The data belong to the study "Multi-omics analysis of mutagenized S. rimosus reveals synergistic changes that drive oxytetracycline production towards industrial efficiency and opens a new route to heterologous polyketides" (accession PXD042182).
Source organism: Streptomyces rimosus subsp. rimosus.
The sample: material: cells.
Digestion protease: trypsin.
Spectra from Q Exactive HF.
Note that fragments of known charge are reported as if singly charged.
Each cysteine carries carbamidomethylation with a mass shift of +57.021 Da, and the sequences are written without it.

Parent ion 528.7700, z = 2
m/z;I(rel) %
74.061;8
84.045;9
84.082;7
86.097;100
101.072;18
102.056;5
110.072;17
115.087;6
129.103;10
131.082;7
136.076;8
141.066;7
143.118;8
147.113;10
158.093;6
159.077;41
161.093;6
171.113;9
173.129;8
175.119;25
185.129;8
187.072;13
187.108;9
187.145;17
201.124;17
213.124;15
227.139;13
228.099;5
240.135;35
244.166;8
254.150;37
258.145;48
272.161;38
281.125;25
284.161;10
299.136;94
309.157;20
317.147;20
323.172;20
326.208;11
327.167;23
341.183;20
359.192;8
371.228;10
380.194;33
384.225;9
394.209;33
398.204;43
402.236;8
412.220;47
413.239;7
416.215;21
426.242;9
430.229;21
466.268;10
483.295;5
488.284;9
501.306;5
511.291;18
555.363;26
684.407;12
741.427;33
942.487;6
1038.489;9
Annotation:
| m/z | ion |
|---|---|
| 175.12 | y1 +R |
| 555.36 | y5 |
| 741.43 | y7 +AD |
| 187.07 | b2 +GE |
| 158.09 | y1-NH3 |
| 159.08 | a2 |
| 84.05 | imm E-H2O |
| 86.10 | imm L/I |
| 102.06 | imm E |
Ranked matches:
- GEEADPVLAR [90%]
Modifications: none
Theoretical neutral mass: 1055.5247 Da
Precursor mass error: +0.7 ppm
Bonds covered: 4 of 9
Source protein: Phosphoenolpyruvate carboxylase (ppc, A0ABY3Z4W4)
Protein positions: 898-907
Organism: Streptomyces rimosus
Observed mass: 1055.525 Da
Order not shown by the fragments: G1-E2, A4-D5, P6-A9